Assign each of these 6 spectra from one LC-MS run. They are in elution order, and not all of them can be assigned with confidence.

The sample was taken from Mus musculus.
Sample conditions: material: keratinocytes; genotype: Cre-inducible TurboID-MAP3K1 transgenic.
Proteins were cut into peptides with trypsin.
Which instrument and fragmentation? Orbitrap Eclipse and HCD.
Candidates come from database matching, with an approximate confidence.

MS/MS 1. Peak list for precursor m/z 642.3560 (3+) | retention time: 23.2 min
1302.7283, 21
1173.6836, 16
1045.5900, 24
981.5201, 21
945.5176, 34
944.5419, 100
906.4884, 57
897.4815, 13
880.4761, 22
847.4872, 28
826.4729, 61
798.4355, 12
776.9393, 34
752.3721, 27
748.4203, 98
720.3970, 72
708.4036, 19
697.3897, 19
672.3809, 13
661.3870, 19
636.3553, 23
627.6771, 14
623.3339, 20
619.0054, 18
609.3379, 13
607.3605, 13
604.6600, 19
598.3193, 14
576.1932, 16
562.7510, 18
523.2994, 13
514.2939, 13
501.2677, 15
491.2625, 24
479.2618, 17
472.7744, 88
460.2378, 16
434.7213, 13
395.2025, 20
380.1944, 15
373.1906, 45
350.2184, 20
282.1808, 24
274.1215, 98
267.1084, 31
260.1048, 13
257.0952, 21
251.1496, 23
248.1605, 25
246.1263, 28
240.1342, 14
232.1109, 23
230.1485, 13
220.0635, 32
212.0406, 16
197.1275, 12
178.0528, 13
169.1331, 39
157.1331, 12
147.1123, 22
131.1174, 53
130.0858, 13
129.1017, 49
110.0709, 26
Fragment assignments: 147.1123 y1 +K, 248.1605 y2 +T, 661.3870 y5 +E(+57.02)KV, 748.4203 y6 +S, 847.4872 y7 +V, 944.5419 y8 +P, 472.7744 y8(2+), 1045.5900 y9 +T, 523.2994 y9(2+), 1173.6836 y10 +K, 1302.7283 y11 +E, 720.3970 y12(2+) +H, 776.9393 y13(2+) +L, 826.4729 y14(2+) +V, 906.4884 y15(2+) +C(+57.02), 604.6600 y15(3+), 274.1215 b2 +LC(+57.02), 373.1906 b3 +V, 623.3339 b5 +LH, 752.3721 b6 +E, 880.4761 b7 +K, 981.5201 b8 +T, 491.2625 b8(2+), 129.1017 y1-H2O, 130.0858 y1-NH3, 230.1485 y2-H2O, 514.2939 y9-H2O(2+), 897.4815 y15-H2O(2+), 246.1263 a2, 636.3553 prec-H2O(3+), 169.1331 internal PV-CO, 197.1275 internal PV, 232.1109 internal C(+57.02)V-CO, 251.1496 internal LH, 260.1048 internal C(+57.02)V, 267.1084 internal HE, 350.2184 internal VLH, 380.1944 internal LHE, 395.2025 internal HEK, 479.2618 internal VLHE, 501.2677 internal VSE(+57.02)K, 598.3193 internal PVSE(+57.02)K, 697.3897 internal PVSE(+57.02)KV, 110.0709 immonium H
ID: LC(+57.02)VLHEKTPVSE(+57.02)KVTK
Match probability: 50%
Close rivals: LC(+57.02)VLHEKTPVSEK(+57.02)VTK (prob. 20%)
Positional isomers that this scan does not fully resolve.

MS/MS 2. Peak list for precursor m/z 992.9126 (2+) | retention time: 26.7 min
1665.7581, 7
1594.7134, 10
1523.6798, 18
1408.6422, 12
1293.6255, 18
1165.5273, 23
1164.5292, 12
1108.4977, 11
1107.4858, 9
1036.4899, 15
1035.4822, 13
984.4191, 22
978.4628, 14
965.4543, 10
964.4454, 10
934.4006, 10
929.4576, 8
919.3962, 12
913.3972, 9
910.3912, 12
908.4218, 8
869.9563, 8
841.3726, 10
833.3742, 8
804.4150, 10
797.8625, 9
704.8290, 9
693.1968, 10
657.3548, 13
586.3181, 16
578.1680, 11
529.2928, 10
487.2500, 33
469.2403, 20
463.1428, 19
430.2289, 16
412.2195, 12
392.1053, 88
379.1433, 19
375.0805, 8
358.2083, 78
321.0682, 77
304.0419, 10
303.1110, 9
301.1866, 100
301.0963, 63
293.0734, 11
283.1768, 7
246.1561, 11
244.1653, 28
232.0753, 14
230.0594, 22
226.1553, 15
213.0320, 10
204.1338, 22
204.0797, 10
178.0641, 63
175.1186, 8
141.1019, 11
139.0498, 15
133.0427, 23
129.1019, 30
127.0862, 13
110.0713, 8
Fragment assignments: 244.1653 y2 +PK, 301.1866 y3 +G, 487.2500 y4 +E(+57.02), 586.3181 y5 +V, 657.3548 y6 +A, 804.4150 y7 +F, 964.4454 y8 +C(+57.02), 1035.4822 y9 +A, 1164.5292 y10 +E, 321.0682 b2 +C(+57.02)C(+57.02), 392.1053 b3 +A, 463.1428 b4 +A, 578.1680 b5 +D, 693.1968 b6 +D, 129.1019 y1-H2O, 226.1553 y2-H2O, 283.1768 y3-H2O, 469.2403 y4-H2O, 133.0427 a1, 293.0734 a2, 204.0797 internal C(+57.02)A-CO, 232.0753 internal C(+57.02)A, 303.1110 internal C(+57.02)AA, 379.1433 internal AC(+57.02)F, 965.4543 y8 isotope, 1036.4899 y9 isotope
ID: C(+57.02)C(+57.02)AADDKEAC(+57.02)FAVE(+57.02)GPK
Match probability: 70%

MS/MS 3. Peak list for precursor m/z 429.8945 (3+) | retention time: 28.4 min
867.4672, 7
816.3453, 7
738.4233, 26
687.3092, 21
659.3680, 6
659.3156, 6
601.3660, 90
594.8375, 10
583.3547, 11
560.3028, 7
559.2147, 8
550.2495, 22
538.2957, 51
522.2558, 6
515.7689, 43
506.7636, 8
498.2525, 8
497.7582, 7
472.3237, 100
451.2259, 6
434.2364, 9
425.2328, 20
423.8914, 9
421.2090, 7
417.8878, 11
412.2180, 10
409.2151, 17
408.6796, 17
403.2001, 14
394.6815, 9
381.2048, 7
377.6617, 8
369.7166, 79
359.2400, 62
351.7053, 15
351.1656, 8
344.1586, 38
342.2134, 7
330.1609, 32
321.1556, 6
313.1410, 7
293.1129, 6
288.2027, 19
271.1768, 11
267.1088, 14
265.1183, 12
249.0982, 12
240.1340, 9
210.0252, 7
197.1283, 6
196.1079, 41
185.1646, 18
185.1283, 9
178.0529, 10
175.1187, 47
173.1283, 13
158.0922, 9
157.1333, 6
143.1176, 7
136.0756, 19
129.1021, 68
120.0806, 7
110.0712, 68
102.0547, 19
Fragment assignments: 175.1187 y1 +R, 288.2027 y2 +L, 359.2400 y3 +A, 472.3237 y4 +L, 601.3660 y5 +E, 738.4233 y6 +H, 369.7166 y6(2+), 867.4672 y7 +E, 434.2364 y7(2+), 515.7689 y8(2+) +Y, 421.2090 b3 +(+27.99)-TKY, 550.2495 b4 +E, 687.3092 b5 +H, 344.1586 b5(2+), 816.3453 b6 +E, 408.6796 b6(2+), 158.0922 y1-NH3, 271.1768 y2-NH3, 342.2134 y3-NH3, 583.3547 y5-H2O, 425.2328 y7-H2O(2+), 506.7636 y8-H2O(2+), 240.1340 b2-H2O, 403.2001 b3-H2O, 102.0547 a1, 522.2558 a4, 659.3156 a5, 423.8914 prec-H2O(3+), 157.1333 internal LA-CO, 185.1283 internal LA, 249.0982 internal EH-H2O, 265.1183 internal YE-CO, 267.1088 internal EH, 293.1129 internal YE, 451.2259 internal HELA, 559.2147 internal YEHE, 110.0712 immonium H, 136.0756 immonium Y
ID: (+27.99)-TKYEHELALR
Match probability: 90%

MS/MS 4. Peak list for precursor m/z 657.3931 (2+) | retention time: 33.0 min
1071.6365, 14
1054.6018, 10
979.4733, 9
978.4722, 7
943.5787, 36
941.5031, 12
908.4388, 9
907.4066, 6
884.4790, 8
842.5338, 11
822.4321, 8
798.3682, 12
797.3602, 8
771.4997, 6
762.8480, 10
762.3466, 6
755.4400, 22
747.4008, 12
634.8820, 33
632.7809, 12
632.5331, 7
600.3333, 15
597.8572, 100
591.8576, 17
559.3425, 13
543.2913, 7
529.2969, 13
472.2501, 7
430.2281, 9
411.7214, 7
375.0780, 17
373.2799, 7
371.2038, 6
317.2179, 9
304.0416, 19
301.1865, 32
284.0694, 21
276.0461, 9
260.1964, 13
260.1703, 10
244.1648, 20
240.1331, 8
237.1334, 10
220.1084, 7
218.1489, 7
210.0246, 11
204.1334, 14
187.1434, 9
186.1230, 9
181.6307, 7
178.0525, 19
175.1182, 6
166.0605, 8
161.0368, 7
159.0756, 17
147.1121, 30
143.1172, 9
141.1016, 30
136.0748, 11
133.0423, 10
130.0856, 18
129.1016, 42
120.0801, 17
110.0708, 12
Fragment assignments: 147.1121 y1 +K, 260.1964 y2 +L, 373.2799 y3 +L, 842.5338 y7, 943.5787 y8 +T, 371.2038 b3 +VDR, 472.2501 b4 +T, 941.5031 b8, 129.1016 y1-H2O, 130.0856 y1-NH3
ID: VDRTVD(+57.02)VVLLK
Match probability: 70%

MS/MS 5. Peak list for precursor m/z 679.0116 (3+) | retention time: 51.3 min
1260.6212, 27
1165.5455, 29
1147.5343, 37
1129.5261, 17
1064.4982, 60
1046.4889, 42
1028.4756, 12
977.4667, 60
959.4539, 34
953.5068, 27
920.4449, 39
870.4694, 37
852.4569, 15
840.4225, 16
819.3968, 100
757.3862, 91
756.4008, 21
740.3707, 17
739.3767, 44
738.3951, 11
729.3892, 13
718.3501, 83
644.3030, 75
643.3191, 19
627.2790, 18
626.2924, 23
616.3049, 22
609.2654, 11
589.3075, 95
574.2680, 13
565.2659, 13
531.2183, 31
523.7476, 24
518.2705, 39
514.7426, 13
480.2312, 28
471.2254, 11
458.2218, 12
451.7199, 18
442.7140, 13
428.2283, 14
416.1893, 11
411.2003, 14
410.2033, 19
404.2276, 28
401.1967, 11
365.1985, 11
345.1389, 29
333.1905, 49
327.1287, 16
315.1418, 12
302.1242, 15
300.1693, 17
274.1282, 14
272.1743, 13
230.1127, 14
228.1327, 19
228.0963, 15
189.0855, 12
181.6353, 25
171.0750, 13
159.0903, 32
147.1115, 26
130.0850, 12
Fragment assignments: 147.1115 y1 +K, 333.1905 y2 +W, 404.2276 y3 +A, 518.2705 y4 +N, 589.3075 y5 +A, 718.3501 y6 +E, 819.3968 y7 +T, 410.2033 y7(2+), 920.4449 y8 +T, 977.4667 y9 +G, 1064.4982 y10 +S, 1165.5455 y11 +T, 228.1327 b2 +IN, 458.2218 b4 +TQ(+0.98), 644.3030 b5 +W, 757.3862 b6 +L, 870.4694 b7 +L, 130.0850 y1-NH3, 401.1967 y7-H2O(2+), 451.7199 y8-H2O(2+), 959.4539 y9-H2O, 480.2312 y9-H2O(2+), 1046.4889 y10-H2O, 523.7476 y10-H2O(2+), 1147.5343 y11-H2O, 574.2680 y11-H2O(2+), 1260.6212 y12-H2O, 626.2924 b5-H2O, 627.2790 b5-NH3, 739.3767 b6-H2O, 852.4569 b7-H2O, 953.5068 b8-H2O, 616.3049 a5, 729.3892 a6, 171.0750 internal TS-H2O, 189.0855 internal TS, 272.1743 internal WL-CO, 300.1693 internal WL, 327.1287 internal NTQ(+0.98)-H2O, 345.1389 internal NTQ(+0.98), 531.2183 internal NTQ(+0.98)W, 159.0903 immonium W
ID: INTQ(+0.98)WLLTSGTTEANAWK
Match probability: 50%
Close rivals: IN(+0.98)TQWLLTSGTTEANAWK (prob. 45%)
Positional isomers that this scan does not fully resolve.

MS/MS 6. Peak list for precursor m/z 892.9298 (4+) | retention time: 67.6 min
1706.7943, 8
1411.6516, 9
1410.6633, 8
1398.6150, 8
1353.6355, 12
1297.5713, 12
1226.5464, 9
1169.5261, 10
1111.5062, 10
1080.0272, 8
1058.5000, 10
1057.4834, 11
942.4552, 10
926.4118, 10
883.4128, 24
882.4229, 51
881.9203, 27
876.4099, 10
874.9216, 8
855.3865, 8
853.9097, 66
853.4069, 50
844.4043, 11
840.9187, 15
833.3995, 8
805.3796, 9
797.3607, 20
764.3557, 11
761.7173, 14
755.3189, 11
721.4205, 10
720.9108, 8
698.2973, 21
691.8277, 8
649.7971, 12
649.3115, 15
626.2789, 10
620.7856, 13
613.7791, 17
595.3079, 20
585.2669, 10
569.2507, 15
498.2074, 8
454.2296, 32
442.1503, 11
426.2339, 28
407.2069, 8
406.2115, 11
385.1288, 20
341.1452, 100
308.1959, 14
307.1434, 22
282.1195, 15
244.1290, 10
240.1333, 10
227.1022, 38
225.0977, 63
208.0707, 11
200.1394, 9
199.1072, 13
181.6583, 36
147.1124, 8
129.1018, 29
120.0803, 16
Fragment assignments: no assignments
ID: unknown